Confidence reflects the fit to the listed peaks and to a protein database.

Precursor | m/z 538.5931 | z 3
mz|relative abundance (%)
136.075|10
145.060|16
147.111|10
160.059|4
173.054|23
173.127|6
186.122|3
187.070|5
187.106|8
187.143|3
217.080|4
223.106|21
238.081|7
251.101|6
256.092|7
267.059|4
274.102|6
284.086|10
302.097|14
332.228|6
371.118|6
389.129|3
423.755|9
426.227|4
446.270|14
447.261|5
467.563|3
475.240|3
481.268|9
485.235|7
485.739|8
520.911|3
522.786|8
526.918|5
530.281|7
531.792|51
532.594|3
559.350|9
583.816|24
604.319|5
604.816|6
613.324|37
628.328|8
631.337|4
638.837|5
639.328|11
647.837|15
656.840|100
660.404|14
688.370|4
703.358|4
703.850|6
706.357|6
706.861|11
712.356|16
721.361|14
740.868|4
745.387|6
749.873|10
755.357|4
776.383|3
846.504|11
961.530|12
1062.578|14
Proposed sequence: DGESYTDK(cm)TINGKK
Est. probability: 0.75
Alternatives: none close
Measured neutral mass: 1612.757 Da
Peaks accounted for: 656.84 [y11^2]; 531.79 [y9^2]; 613.32 [y10^2]; 173.05 [b2]; 223.11 [internal-SY-CO]; 145.06 [a2]; 712.36 [y12-H2O^2]; 647.84 [y11-H2O^2]; 302.10 [b3]; 1062.58 [y9]; 660.40 [y6]; 446.27 [y4]; 721.36 [y12^2]; 961.53 [y8]; 846.50 [y7]; 147.11 [y1]; 284.09 [b3-H2O]; 136.08 [imm(Y)]; 749.87 [y13^2]; 559.35 [y5]; 481.27 [y8^2]; 423.76 [y7^2]; 522.79 [y9-H2O^2]; 251.10 [internal-SY]; 332.23 [y3]; 274.10 [a3]; 371.12 [b4-H2O]; 604.82 [y10-NH3^2]; 187.07 [internal-GE]; 604.32 [y10-H2O^2]; 740.87 [y13-H2O^2]; 217.08 [internal-ES]; 186.12 [internal-GK]; 389.13 [b4]; 532.59 [prec-H2O^3]

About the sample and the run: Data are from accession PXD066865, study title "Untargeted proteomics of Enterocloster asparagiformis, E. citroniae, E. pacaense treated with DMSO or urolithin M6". Study of urolithin metabolism by gut Enterocloster species. Cultures of E. asparagiformis, E. citroniae and E. pacaense were treated with urolithin M6 or DMSO vehicle, and untargeted proteomics was used to find proteins induced by the urolithin, leading to a 10-hydroxy urolithin dehydroxylase operon (uxd). Anaerobic cultures treated 4 h with 50 µM urolithin M6 or DMSO; cells pelleted, PBS-washed, sonicated in Tris/NaCl lysis buffer with protease inhibitors; soluble proteins analysed by untargeted LC-MS/MS on an Orbitrap Fusion. Conditions of this sample: material: cell lysate; treatment: vehicle (DMSO); time: 4 h. Enzyme: trypsin. Mass spectrometer used: Orbitrap Fusion.